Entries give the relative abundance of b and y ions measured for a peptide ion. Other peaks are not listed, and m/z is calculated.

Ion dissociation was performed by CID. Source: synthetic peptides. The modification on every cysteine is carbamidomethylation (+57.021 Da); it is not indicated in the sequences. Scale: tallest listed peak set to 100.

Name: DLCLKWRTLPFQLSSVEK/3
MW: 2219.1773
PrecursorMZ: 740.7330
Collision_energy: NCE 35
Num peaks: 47
229.118 3 b(2)
275.148 1 y(5)(2+)
276.155 3 y(2)
375.224 2 y(3)
389.149 22 b(3)
462.256 4 y(4)
469.253 1 y(8)(2+)
486.758 5 b(7)(2+)
502.233 6 b(4)
517.779 17 y(9)(2+)
537.282 4 b(8)(2+)
549.288 9 y(5)
574.322 2 y(10)(2+)
593.824 19 b(9)(2+)
630.328 1 b(5)
642.350 4 b(10)(2+)
662.372 12 y(6)
702.896 100 y(12)(2+)
715.884 6 b(11)(2+)
779.914 10 b(12)(2+)
790.430 9 y(7)
795.936 64 y(13)(2+)
816.407 4 b(6)
836.456 7 b(13)(2+)
859.983 55 y(14)(2+)
879.972 4 b(14)(2+)
916.525 45 y(15)(2+)
923.488 7 b(15)(2+)
937.499 10 y(8)
972.508 5 b(7)
973.022 5 b(16)(2+)
996.540 36 y(16)(2+)
1034.552 69 y(9)
1037.543 17 b(17)(2+)
1073.556 1 b(8)
1147.636 2 y(10)
1186.640 14 b(9)
1248.683 2 y(11)
1283.693 1 b(10)
1404.785 1 y(12)
1430.761 1 b(11)
1558.820 1 b(12)
1590.864 1 y(13)
1671.904 1 b(13)
1718.959 1 y(14)
1832.043 1 y(15)
1845.968 1 b(15)

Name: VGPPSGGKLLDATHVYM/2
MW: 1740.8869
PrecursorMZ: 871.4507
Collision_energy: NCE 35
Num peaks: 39
254.150 1 b(3)
313.122 2 y(2)
351.203 1 b(4)
397.232 1 b(9)(2+)
412.190 1 y(3)
438.235 1 b(5)
475.226 1 y(8)(2+)
495.256 4 b(6)
511.287 1 b(11)(2+)
549.249 7 y(4)
552.278 2 b(7)
597.330 2 b(13)(2+)
624.326 2 y(11)(2+)
650.297 6 y(5)
665.859 78 b(14)(2+)
680.373 4 b(8)
696.353 1 y(13)(2+)
715.394 92 b(15)(2+)
721.334 18 y(6)
744.879 3 y(14)(2+)
793.406 77 y(15)(2+)
793.457 77 b(9)
796.925 100 b(16)(2+)
821.917 16 y(16)(2+)
836.361 8 y(7)
906.541 8 b(10)
949.445 5 y(8)
1021.568 28 b(11)
1062.529 4 y(9)
1092.605 7 b(12)
1190.624 2 y(10)
1193.652 16 b(13)
1247.645 1 y(11)
1304.667 3 y(12)
1330.711 5 b(14)
1391.699 2 y(13)
1429.780 2 b(15)
1488.752 5 y(14)
1585.804 1 y(15)

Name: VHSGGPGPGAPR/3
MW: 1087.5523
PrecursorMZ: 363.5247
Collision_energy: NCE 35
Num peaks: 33
119.071 1 b(2)(2+)
136.589 1 y(2)(2+)
172.108 1 y(3)(2+)
175.119 1 y(1)
191.098 1 b(4)(2+)
219.608 1 b(5)(2+)
237.135 2 b(2)
249.145 100 y(5)(2+)
268.135 3 b(6)(2+)
272.172 4 y(2)
277.656 1 y(6)(2+)
296.646 29 b(7)(2+)
324.167 1 b(3)
326.182 4 y(7)(2+)
343.209 5 y(3)
345.172 16 b(8)(2+)
373.683 5 b(9)(2+)
381.188 1 b(4)
383.204 1 y(9)(2+)
400.230 18 y(4)
409.201 4 b(10)(2+)
426.720 2 y(10)(2+)
438.210 6 b(5)
457.728 1 b(11)(2+)
495.249 2 y(11)(2+)
497.283 19 y(5)
535.262 1 b(6)
554.305 5 y(6)
592.284 39 b(7)
651.357 1 y(7)
708.379 1 y(8)
746.358 1 b(9)
817.395 1 b(10)

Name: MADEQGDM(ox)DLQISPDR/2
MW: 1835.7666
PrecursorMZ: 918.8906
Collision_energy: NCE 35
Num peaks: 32
290.146 1 y(2)
318.112 2 b(3)
387.199 38 y(3)
447.154 2 b(4)
472.246 1 y(8)(2+)
474.231 100 y(4)
575.213 9 b(5)
587.315 30 y(5)
603.277 1 y(10)(2+)
632.234 2 b(6)
695.817 6 y(12)(2+)
715.373 28 y(6)
747.261 8 b(7)
760.338 6 y(13)(2+)
817.852 8 y(14)(2+)
828.457 11 y(7)
853.370 2 y(15)(2+)
894.297 4 b(8)
943.484 9 y(8)
1009.324 8 b(9)
1090.520 9 y(9)
1122.408 18 b(10)
1205.547 7 y(10)
1250.466 24 b(11)
1262.568 39 y(11)
1363.550 81 b(12)
1390.627 6 y(12)
1450.583 29 b(13)
1519.669 1 y(13)
1547.635 1 b(14)
1634.696 1 y(14)
1662.662 4 b(15)

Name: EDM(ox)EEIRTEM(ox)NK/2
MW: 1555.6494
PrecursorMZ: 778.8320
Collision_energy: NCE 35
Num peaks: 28
245.077 1 b(2)
261.156 4 y(2)
392.112 3 b(3)
408.191 10 y(3)
454.237 2 y(7)(2+)
460.195 1 b(7)(2+)
518.758 5 y(8)(2+)
521.155 2 b(4)
537.234 3 y(4)
575.240 2 b(9)(2+)
583.280 3 y(9)(2+)
638.281 9 y(5)
648.758 5 b(10)(2+)
650.197 8 b(5)
656.797 100 y(10)(2+)
705.779 34 b(11)(2+)
763.281 5 b(6)
794.383 13 y(6)
907.467 18 y(7)
919.383 9 b(7)
1020.430 7 b(8)
1036.509 8 y(8)
1149.473 18 b(9)
1165.552 3 y(9)
1296.508 5 b(10)
1312.587 1 y(10)
1410.551 6 b(11)
1427.614 1 y(11)

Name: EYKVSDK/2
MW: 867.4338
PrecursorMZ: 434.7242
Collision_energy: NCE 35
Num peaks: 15
147.113 29 y(1)
262.140 7 y(2)
288.671 5 y(5)(2+)
293.113 6 b(2)
304.158 1 b(5)(2+)
349.172 43 y(3)
361.671 2 b(6)(2+)
370.203 100 y(6)(2+)
421.208 5 b(3)
448.240 38 y(4)
520.277 6 b(4)
576.335 23 y(5)
607.309 3 b(5)
722.336 39 b(6)
739.398 4 y(6)

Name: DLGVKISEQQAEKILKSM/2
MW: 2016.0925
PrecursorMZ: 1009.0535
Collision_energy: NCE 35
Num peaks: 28
286.140 2 b(3)
365.185 9 y(3)
385.208 7 b(4)
478.269 9 y(4)
513.303 4 b(5)
524.297 1 y(9)(2+)
585.312 3 b(11)(2+)
588.326 1 y(10)(2+)
591.353 7 y(5)
626.387 21 b(6)
649.833 2 b(12)(2+)
696.364 3 y(12)(2+)
713.419 19 b(7)
713.880 11 b(13)(2+)
719.448 14 y(6)
752.906 5 y(13)(2+)
770.422 38 b(14)(2+)
816.953 12 y(14)(2+)
826.965 55 b(15)(2+)
842.462 27 b(8)
848.491 10 y(7)
866.487 6 y(15)(2+)
891.012 36 b(16)(2+)
894.998 18 y(16)(2+)
919.528 11 y(8)
934.528 57 b(17)(2+)
951.540 100 y(17)(2+)
970.520 7 b(9)

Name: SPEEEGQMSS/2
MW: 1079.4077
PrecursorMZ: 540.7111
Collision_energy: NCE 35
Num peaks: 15
185.092 11 b(2)
193.082 22 y(2)
314.135 17 b(3)
324.122 23 y(3)
443.177 39 b(4)
452.181 9 y(4)
509.202 79 y(5)
572.220 70 b(5)
629.241 14 b(6)
638.245 28 y(6)
757.300 100 b(7)
767.288 14 y(7)
888.340 72 b(8)
896.330 11 y(8)
975.372 21 b(9)

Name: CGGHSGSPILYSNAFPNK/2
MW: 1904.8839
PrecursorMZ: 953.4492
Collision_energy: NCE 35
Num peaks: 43
275.081 1 b(3)
358.208 46 y(3)
412.140 12 b(4)
499.172 11 b(5)
505.277 14 y(4)
527.272 1 y(9)(2+)
556.193 5 b(6)
565.258 1 b(11)(2+)
576.314 5 y(5)
632.340 1 y(11)(2+)
643.225 31 b(7)
665.796 1 b(13)(2+)
675.856 1 y(12)(2+)
690.357 6 y(6)
701.314 5 b(14)(2+)
704.367 1 y(13)(2+)
740.278 1 b(8)
747.883 1 y(14)(2+)
774.849 3 b(15)(2+)
777.389 40 y(7)
816.412 20 y(15)(2+)
823.375 2 b(16)(2+)
844.923 9 y(16)(2+)
853.362 26 b(9)
873.434 4 y(17)(2+)
880.396 5 b(17)(2+)
940.452 33 y(8)
966.446 18 b(10)
1053.536 39 y(9)
1129.510 37 b(11)
1166.620 3 y(10)
1216.542 8 b(12)
1263.673 95 y(11)
1330.584 7 b(13)
1350.705 15 y(12)
1401.622 22 b(14)
1407.727 37 y(13)
1494.759 45 y(14)
1548.690 100 b(15)
1631.818 1 y(15)
1645.743 1 b(16)
1688.839 1 y(16)
1759.786 1 b(17)